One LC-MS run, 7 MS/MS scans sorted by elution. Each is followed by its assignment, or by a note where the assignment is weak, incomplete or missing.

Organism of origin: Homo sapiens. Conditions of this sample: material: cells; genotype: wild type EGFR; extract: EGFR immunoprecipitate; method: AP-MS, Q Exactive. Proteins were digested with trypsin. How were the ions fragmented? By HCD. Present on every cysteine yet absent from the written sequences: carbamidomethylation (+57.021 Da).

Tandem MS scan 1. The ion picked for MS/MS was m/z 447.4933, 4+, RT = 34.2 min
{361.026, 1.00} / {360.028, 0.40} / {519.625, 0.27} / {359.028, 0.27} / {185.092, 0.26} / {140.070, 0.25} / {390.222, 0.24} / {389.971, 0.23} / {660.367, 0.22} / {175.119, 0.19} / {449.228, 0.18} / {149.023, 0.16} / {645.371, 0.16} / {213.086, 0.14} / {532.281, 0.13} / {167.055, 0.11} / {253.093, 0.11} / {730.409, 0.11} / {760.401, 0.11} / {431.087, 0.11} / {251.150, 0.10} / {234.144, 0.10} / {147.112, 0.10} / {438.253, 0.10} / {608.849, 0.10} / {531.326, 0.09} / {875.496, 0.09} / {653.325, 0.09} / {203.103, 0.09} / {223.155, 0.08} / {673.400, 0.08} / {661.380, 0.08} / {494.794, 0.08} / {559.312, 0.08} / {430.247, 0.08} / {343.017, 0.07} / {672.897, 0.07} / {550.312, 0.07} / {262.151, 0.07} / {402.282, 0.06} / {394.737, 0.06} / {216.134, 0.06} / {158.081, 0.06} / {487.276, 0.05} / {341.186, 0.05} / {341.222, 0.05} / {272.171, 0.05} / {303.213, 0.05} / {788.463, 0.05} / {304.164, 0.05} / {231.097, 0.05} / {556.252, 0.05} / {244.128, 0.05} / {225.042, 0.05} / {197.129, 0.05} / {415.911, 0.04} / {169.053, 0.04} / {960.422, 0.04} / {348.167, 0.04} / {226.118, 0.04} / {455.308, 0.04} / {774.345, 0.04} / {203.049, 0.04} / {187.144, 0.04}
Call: ETPDKVELSKEEVKR
ID confidence: 0.99
Matched intensity: 34%
Bonds covered: 13 of 14
Measured neutral mass: 1785.944 Da
Residues the ladder does not order: E1-T2
Interpreted peaks: 175.12 (y1), 203.10 (a2), 213.09 (b2-H2O), 231.10 (b2), 303.21 (y2), 389.97 (y13++++), 390.22 (y13++++ 13C), 394.74 (y6++), 402.28 (y3), 438.25 (y7++), 487.28 (y12+++), 494.79 (y8++), 519.63 (y13+++), 531.33 (y4), 550.31 (y9-H2O++), 559.31 (y9++), 608.85 (y10++), 660.37 (y5), 672.90 (y11++), 673.40 (y11++ 13C), 730.41 (y12++), 788.46 (y6), 875.50 (y7)

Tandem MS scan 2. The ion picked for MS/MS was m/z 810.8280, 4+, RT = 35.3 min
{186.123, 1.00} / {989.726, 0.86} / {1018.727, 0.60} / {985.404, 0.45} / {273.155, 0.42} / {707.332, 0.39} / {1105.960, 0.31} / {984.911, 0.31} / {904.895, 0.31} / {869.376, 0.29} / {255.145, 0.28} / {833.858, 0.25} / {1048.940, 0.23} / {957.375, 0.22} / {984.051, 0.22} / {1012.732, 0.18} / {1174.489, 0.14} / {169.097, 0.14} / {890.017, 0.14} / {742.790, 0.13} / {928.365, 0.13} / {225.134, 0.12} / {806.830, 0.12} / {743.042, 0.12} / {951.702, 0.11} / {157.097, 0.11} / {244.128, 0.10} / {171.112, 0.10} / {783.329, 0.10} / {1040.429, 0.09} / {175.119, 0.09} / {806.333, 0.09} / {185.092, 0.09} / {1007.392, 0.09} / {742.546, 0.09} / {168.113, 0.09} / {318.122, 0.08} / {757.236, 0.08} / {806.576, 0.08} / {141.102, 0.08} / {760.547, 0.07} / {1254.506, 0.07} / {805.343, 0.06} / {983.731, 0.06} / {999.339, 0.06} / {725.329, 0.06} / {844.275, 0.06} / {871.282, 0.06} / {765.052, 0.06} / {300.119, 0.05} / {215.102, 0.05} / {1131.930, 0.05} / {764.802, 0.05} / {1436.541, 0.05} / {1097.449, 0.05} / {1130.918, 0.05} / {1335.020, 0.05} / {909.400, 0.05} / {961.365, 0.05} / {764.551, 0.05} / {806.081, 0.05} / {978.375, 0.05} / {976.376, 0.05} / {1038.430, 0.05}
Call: GKSPSDCCHNQCAAGCTGPRESDCLVCR at M+1
ID confidence: 0.90
Matched intensity: 81%
Bonds covered: 18 of 27
Measured neutral mass: 3239.283 Da (M+1 peak)
Residues the ladder does not order: G1-K2, T17-R20, E21-D23, C24-C27
Interpreted peaks: 157.10 (SP-CO internal), 168.11 (b2-H2O), 169.10 (b2-NH3), 175.12 (y1), 185.09 (SP internal), 186.12 (b2), 255.15 (b3-H2O), 273.16 (b3), 300.12 (PSD internal), 318.12 (y2-NH3), 707.33 (y5), 725.33 (y12++), 742.55 (y25++++), 742.79 (y25++++ 13C), 743.04 (y25++++ 13C2), 757.24 (PSDCCH internal), 783.33 (y20+++), 805.34 (y13++), 806.08 (prec-H2O++++), 806.33 (prec-H2O++++ 13C), 806.58 (prec-H2O++++ 13C2), 806.83 (prec-H2O++++ 13C3), 833.86 (y14++), 869.38 (y15++), 890.02 (y22+++), 904.90 (y16++), 928.37 (y23+++), 957.38 (y24+++), 984.91 (y17++), 985.40 (y17++ 13C), 989.73 (y25+++), 1018.73 (y26+++), 1038.43 (y8), 1040.43 (y18-NH3++), 1048.94 (y18++), 1097.45 (y19-NH3++), 1105.96 (y19++), 1174.49 (y20++), 1254.51 (y21++)

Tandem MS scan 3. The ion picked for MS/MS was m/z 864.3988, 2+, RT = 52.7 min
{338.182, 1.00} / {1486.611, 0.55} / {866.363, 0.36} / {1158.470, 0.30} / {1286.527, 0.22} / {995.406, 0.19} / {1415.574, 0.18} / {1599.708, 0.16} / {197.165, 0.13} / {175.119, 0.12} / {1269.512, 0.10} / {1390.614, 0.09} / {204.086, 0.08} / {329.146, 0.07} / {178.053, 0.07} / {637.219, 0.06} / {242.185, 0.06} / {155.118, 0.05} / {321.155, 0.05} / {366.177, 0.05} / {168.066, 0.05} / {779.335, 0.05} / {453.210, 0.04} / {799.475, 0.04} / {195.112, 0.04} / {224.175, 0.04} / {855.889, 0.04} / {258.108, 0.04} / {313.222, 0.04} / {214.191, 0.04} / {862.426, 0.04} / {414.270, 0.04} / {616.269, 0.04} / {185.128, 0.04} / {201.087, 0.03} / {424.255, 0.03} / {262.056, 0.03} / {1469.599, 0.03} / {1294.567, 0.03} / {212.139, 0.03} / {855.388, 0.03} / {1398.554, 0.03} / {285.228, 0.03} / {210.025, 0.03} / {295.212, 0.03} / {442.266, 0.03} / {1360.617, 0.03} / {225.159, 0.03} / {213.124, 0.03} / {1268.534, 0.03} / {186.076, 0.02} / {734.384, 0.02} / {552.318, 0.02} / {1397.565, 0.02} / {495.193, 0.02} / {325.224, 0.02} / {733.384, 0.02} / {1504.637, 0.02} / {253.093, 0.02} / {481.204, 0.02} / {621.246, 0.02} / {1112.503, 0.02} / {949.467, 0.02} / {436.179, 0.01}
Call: KIAEQYESYYDYR
ID confidence: 0.99
Matched intensity: 82%
Bonds covered: 12 of 12
Measured neutral mass: 1726.783 Da
Residues the ladder does not order: none
Interpreted peaks: 175.12 (y1), 185.13 (IA internal), 201.09 (AE internal), 214.19 (a2), 224.18 (b2-H2O), 225.16 (b2-NH3), 242.19 (b2), 258.11 (EQ internal), 285.23 (a3), 295.21 (b3-H2O), 313.22 (b3), 321.16 (y2-NH3), 329.15 (AEQ internal), 338.18 (y2), 414.27 (a4), 424.26 (b4-H2O), 436.18 (y3-NH3), 442.27 (b4), 453.21 (y3), 552.32 (b5-H2O), 616.27 (y4), 733.38 (b6), 779.34 (y5), 855.39 (prec-H2O++), 855.89 (prec-NH3++), 862.43 (b7), 866.36 (y6), 949.47 (b8), 995.41 (y7), 1158.47 (y8), 1268.53 (y9-H2O), 1269.51 (y9-NH3), 1286.53 (y9), 1390.61 (b11), 1397.57 (y10-H2O), 1398.55 (y10-NH3), 1415.57 (y10), 1469.60 (y11-NH3), 1486.61 (y11), 1599.71 (y12)

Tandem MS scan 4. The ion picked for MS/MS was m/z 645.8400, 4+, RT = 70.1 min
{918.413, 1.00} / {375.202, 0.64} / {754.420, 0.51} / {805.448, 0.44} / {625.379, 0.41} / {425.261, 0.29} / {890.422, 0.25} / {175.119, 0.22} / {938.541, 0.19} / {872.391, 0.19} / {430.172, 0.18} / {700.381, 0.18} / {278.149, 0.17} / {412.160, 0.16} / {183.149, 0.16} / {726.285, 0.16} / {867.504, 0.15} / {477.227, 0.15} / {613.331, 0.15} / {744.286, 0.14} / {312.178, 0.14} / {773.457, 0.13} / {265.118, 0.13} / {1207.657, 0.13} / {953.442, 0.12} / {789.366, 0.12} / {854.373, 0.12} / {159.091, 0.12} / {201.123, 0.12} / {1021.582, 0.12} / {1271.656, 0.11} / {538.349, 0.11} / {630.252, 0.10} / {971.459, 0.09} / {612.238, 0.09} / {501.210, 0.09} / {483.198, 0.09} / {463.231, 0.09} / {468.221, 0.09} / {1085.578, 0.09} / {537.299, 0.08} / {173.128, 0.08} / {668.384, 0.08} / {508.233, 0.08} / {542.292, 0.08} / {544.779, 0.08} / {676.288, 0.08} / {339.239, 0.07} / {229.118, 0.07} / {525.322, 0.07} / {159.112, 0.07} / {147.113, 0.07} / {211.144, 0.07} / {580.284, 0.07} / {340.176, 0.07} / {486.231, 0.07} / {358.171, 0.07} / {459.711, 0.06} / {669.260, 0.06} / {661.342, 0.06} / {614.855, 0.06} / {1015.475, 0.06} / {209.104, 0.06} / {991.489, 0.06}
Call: EYHAEGGKVPIKWM(+15.99)ALESILHR
ID confidence: 0.99
Matched intensity: 60%
Bonds covered: 16 of 21
Measured neutral mass: 2579.331 Da
Residues the ladder does not order: E1-H3, G6-K8, P10-I11
Interpreted peaks: 159.09 (imm(W)), 173.13 (SI-CO internal), 175.12 (y1), 183.15 (PI-CO internal), 201.12 (SI internal), 209.10 (HA internal), 211.14 (PI internal), 265.12 (a2), 312.18 (y2), 339.24 (PIK internal), 412.16 (b3-H2O), 425.26 (y3), 430.17 (b3), 477.23 (b9-H2O++), 483.20 (b4-H2O), 486.23 (b9++), 501.21 (b4), 537.30 (y13+++), 538.35 (y4), 612.24 (b5-H2O), 625.38 (y5), 630.25 (b5), 668.38 (y11-CH4SO++), 669.26 (b6-H2O), 700.38 (y11++), 726.29 (b7-H2O), 754.42 (y6), 805.45 (y13++), 854.37 (b8-H2O), 867.50 (y7), 872.39 (b8), 938.54 (y8), 953.44 (b9-H2O), 971.46 (b9), 1021.58 (y9-CH4SO), 1085.58 (y9), 1207.66 (y10-CH4SO), 1271.66 (y10)

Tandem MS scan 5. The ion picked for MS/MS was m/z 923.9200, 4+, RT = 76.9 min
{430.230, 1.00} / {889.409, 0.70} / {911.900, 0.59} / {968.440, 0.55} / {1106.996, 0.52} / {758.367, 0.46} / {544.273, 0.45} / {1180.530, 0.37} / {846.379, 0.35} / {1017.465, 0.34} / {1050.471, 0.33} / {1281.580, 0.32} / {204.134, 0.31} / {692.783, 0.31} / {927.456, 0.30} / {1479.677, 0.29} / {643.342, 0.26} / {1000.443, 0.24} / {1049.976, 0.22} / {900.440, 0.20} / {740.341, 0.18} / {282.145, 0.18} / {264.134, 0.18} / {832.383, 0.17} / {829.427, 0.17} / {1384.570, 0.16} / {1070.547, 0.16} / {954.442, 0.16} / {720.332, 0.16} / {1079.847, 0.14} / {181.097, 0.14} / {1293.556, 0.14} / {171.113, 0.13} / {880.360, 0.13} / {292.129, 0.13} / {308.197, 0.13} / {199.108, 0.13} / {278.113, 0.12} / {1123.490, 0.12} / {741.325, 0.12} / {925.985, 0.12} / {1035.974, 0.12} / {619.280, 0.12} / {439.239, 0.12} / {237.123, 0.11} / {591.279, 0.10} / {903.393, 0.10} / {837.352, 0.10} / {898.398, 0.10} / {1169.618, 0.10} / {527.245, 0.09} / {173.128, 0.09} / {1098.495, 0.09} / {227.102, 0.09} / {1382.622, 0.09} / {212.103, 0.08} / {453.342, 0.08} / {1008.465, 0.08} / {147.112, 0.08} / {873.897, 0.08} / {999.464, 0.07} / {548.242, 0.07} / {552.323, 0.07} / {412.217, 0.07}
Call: FRDEATCKDTCPPLMLYNPTTYQMDVNPEGK at M+1
ID confidence: 0.90
Matched intensity: 79%
Bonds covered: 23 of 30
Measured neutral mass: 3691.651 Da (M+1 peak)
Residues the ladder does not order: F1-E4, T10-C11, P12-L14, P28-E29
Interpreted peaks: 147.11 (y1), 171.11 (PT-CO internal), 181.10 (PT-H2O internal), 199.11 (PT internal), 204.13 (y2), 212.10 (NP internal), 227.10 (PE internal), 264.13 (YQ-CO internal), 278.11 (YN internal), 292.13 (YQ internal), 308.20 (PPL internal), 412.22 (y4-H2O), 430.23 (y4), 439.24 (PPLM internal), 527.25 (y5-NH3), 544.27 (y5), 548.24 (b4), 552.32 (PPLML internal), 591.28 (PTTYQ internal), 619.28 (b5), 643.34 (y6), 692.78 (b11++), 720.33 (b6), 740.34 (y13++), 758.37 (y7), 846.38 (b14++), 880.36 (b7), 889.41 (y8), 903.39 (b15-NH3++), 911.90 (b15++), 968.44 (b16++), 999.46 (y9-H2O), 1000.44 (y9-NH3), 1008.47 (b8), 1017.47 (y9), 1049.98 (b17++), 1050.47 (b17++ 13C), 1107.00 (b18++), 1123.49 (b9), 1180.53 (y10), 1281.58 (y11), 1382.62 (y12), 1384.57 (b11), 1479.68 (y13)

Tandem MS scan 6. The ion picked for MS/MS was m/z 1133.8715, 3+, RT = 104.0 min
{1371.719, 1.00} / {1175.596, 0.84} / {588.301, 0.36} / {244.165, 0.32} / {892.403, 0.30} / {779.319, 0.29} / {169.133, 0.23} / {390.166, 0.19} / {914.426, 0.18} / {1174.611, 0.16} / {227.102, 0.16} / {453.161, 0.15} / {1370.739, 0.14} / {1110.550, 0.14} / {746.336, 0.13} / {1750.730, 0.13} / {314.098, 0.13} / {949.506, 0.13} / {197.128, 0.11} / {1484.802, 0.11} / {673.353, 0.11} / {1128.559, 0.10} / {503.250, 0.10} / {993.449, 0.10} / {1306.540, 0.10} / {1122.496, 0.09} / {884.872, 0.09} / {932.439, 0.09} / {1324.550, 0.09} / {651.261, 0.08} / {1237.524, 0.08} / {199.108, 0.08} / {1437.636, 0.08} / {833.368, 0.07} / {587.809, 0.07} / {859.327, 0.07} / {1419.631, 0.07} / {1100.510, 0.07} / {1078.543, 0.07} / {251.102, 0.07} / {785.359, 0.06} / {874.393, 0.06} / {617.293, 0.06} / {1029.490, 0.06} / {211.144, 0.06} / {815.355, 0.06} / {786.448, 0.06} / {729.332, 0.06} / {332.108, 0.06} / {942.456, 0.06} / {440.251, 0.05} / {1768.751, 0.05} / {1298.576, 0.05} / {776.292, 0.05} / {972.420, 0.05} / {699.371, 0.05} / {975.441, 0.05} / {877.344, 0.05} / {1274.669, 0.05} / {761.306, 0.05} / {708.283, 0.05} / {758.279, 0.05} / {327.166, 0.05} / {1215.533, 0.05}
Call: YSSDPTGALTEDSIDDTFLPVPEYIN(+0.98)QSVPK
ID confidence: 0.65
Runners-up: YSSDPTGALTEDSIDDTFLPVPEYINQ(+0.98)SVPK (0.35)
Localization is not certain.
Measured neutral mass: 3398.593 Da
Interpreted peaks, taking the likeliest candidate: 169.13 (PV-CO internal), 197.13 (PV internal), 199.11 (PT internal), 211.14 (LP internal), 227.10 (PE internal), 244.17 (y2), 251.10 (b2), 314.10 (EDS-H2O internal), 327.17 (PTGA internal), 332.11 (EDS internal), 390.17 (PEY internal), 440.25 (PTGAL internal), 453.16 (b4), 503.25 (PEYI internal), 588.30 (y10++), 651.26 (b6), 673.35 (y6), 699.37 (PVPEYI internal), 708.28 (b7), 746.34 (PEYIN(+0.98)Q internal), 761.31 (b8-H2O), 779.32 (b8), 786.45 (y7), 874.39 (b9-H2O), 892.40 (b9), 949.51 (y8), 975.44 (b10-H2O), 993.45 (b10), 1078.54 (y9), 1122.50 (b11), 1175.60 (y10), 1237.52 (b12), 1274.67 (y11), 1306.54 (b13-H2O), 1324.55 (b13), 1371.72 (y12), 1419.63 (b14-H2O), 1437.64 (b14), 1484.80 (y13), 1750.73 (b17-H2O), 1768.75 (b17)

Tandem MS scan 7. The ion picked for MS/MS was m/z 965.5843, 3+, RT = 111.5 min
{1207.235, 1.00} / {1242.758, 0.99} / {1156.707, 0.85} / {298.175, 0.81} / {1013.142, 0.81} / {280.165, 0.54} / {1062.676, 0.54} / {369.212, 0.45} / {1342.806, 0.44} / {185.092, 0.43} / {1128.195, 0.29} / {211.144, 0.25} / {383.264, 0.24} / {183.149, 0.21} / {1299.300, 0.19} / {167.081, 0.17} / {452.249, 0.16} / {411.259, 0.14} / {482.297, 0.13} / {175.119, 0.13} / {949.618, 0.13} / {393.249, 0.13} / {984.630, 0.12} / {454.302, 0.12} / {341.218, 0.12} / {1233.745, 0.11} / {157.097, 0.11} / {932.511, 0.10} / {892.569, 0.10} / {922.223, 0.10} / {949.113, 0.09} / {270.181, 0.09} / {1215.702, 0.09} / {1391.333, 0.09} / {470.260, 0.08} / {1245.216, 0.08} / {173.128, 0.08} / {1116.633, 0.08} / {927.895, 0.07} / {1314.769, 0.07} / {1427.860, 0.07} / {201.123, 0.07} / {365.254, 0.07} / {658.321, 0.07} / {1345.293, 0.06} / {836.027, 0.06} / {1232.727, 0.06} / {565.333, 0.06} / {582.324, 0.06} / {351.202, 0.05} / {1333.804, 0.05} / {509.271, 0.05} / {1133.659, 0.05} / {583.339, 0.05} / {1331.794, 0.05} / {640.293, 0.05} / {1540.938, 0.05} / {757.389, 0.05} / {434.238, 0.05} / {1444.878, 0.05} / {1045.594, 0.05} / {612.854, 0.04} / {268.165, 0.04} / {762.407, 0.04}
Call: IPSIATGMVGALLLLLVVALGIGLFMRR
ID confidence: 0.99
Matched intensity: 92%
Bonds covered: 18 of 27
Measured neutral mass: 2893.731 Da
Residues the ladder does not order: A19-R27
Interpreted peaks: 157.10 (VG internal), 167.08 (PS-H2O internal), 173.13 (SI-CO internal), 175.12 (y1), 183.15 (a2), 185.09 (PS internal), 201.12 (SI internal), 211.14 (b2), 270.18 (a3), 280.17 (b3-H2O), 298.18 (b3), 341.22 (VGAL internal), 369.21 (PSIA internal), 383.26 (a4), 393.25 (b4-H2O), 411.26 (b4), 454.30 (a5), 470.26 (PSIAT internal), 482.30 (b5), 565.33 (b6-H2O), 583.34 (b6), 762.41 (y6-NH3), 836.03 (y15++), 892.57 (y16++), 927.90 (y27+++), 932.51 (y8-NH3), 949.11 (y17++), 949.62 (y17++ 13C), 984.63 (y18++), 1013.14 (y19++), 1045.59 (y9-NH3), 1062.68 (y20++), 1116.63 (y10-NH3), 1128.20 (y21++), 1133.66 (y10), 1156.71 (y22++), 1207.24 (y23++), 1215.70 (y11-NH3), 1232.73 (y11), 1233.75 (y24-H2O++), 1242.76 (y24++), 1299.30 (y25++), 1314.77 (y12-NH3), 1331.79 (y12), 1333.80 (y26-H2O++), 1342.81 (y26++), 1391.33 (y27++), 1427.86 (y13-NH3), 1444.88 (y13), 1540.94 (y14-NH3)